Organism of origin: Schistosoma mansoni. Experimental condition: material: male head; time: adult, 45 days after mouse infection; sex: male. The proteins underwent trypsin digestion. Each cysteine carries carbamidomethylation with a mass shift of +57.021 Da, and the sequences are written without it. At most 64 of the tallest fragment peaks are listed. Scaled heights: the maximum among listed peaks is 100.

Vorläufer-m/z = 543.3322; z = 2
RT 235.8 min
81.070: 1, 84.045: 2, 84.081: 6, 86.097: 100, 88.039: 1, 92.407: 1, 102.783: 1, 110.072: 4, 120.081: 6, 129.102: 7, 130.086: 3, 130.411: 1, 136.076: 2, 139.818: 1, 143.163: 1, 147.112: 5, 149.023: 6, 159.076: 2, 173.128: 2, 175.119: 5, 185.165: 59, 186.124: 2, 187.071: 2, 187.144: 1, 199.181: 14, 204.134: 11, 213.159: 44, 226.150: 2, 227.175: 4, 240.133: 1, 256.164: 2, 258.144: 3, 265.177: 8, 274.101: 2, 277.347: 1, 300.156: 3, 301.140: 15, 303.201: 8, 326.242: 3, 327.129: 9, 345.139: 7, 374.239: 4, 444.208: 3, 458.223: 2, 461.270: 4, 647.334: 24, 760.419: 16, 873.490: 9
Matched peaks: y1 +K (147.112) | y2 +G (204.134) | y3 +V (303.201) | y4 +A (374.239) | y5 +S (461.270) | y7 +GE (647.334) | y8 +L (760.419) | b2 +LV (213.159) | b3 +I (326.242) | y1-H2O (129.102) | y1-NH3 (130.086) | y2-H2O (186.124) | a2 (185.165) | int SA (159.076) | int GE (187.071) | int IL-CO (199.181) | int IL (227.175) | int SAV-H2O (240.133) | int SAV (258.144) | int GES (274.101) | int LGE (300.156) | int GESA (345.139) | immonium E-H2O (84.045) | immonium K-NH3 (84.081) | immonium L/I (86.097)
Possible peptides: {"LVILGESAVGK": "near certain, 99%"}
Elemental formula: C49H88N12O15; Calculated monoisotopic mass: 1084.6492 Da; Backbone bonds with an ion: 8 of 10; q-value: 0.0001; Neutral mass: 1084.650 Da